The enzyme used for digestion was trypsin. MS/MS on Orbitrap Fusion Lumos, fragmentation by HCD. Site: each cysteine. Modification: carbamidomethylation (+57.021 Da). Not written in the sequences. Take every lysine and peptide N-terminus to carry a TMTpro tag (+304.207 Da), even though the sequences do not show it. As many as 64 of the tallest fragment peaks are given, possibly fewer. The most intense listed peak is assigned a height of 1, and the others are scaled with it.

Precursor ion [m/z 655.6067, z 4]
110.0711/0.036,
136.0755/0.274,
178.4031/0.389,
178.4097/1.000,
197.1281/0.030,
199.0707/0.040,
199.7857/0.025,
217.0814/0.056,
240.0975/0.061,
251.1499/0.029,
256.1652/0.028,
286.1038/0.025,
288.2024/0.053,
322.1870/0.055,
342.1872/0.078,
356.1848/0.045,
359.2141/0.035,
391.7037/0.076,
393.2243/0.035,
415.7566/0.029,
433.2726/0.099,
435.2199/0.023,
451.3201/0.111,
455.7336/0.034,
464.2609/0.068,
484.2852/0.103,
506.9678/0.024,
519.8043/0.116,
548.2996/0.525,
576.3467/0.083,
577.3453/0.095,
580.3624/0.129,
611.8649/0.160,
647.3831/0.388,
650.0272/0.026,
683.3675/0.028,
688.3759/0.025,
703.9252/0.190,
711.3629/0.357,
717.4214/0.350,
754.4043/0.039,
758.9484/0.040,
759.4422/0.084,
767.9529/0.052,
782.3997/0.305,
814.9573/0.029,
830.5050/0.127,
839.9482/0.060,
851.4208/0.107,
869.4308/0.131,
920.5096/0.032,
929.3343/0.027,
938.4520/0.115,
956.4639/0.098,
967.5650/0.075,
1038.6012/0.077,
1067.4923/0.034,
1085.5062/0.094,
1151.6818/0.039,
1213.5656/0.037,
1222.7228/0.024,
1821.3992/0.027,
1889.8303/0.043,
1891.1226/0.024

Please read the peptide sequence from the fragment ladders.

Converting the precursor at m/z 655.6067 (4+) to neutral mass gives 2618.398 Da.

Take water plus a proton (19.018) as the start and read the y series from the C-terminus:
y1 451.3201: +432.3023 = K(+304.21)
y2 580.3624: +129.0423 = E
y3 717.4214: +137.0590 = H
y4 830.5050: +113.0836 = L/I
y5 967.5650: +137.0600 = H
y6 1038.6012: +71.0362 = A
y7 1151.6818: +113.0806 = L/I
y8 1222.7228: +71.0410 = A
Delta mass, final y ion to intact peptide (MH+): 1396.68 = an open gap

Beginning at a proton (1.007), read the b ions from the N-terminus:
b1 433.2726: +432.2653 = Q with the terminal +304.21
b2 548.2996: +115.0270 = D
b3 711.3629: +163.0633 = Y
b4 782.3997: +71.0368 = A
b5 869.4308: +87.0311 = S
b6 956.4639: +87.0331 = S
b7 1085.5062: +129.0423 = E
b8 1213.5656: +128.0594 = Q

Joining the ladders at b 1213.5656 and y 1222.7228: 184.12 = possibly A + L/I (order not shown)

From these steps alone: QDYASSEQ<gap 184.12>ALAHLHEK. Any L could be I.

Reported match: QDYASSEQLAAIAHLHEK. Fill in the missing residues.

184.12 = LA (calculated 184.121)
Its calculated mass is 2618.395 Da, and the precursor gives 2618.398.

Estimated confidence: almost certain
Assigned peaks:
110.0711 → H immonium
136.0755 → Y immonium
199.0707 → int SE-H2O
217.0814 → int SE
251.1499 → int HL
256.1652 → int LAA
322.1870 → int IAH
359.2141 → y3++
393.2243 → int AIAH
415.7566 → y4++
433.2726 → b1
451.3201 → y1
484.2852 → y5++
519.8043 → y6++
548.2996 → b2
576.3467 → y7++
580.3624 → y2
611.8649 → y8++
647.3831 → y9++
683.3675 → a3
703.9252 → y10++
711.3629 → b3
717.4214 → y3
754.4043 → a4
758.9484 → y11-H2O++
759.4422 → y11-NH3++
767.9529 → y11++
782.3997 → b4
830.5050 → y4
851.4208 → b5-H2O
869.4308 → b5
938.4520 → b6-H2O
956.4639 → b6
967.5650 → y5
1038.6012 → y6
1067.4923 → b7-H2O
1085.5062 → b7
1151.6818 → y7
1213.5656 → b8
1222.7228 → y8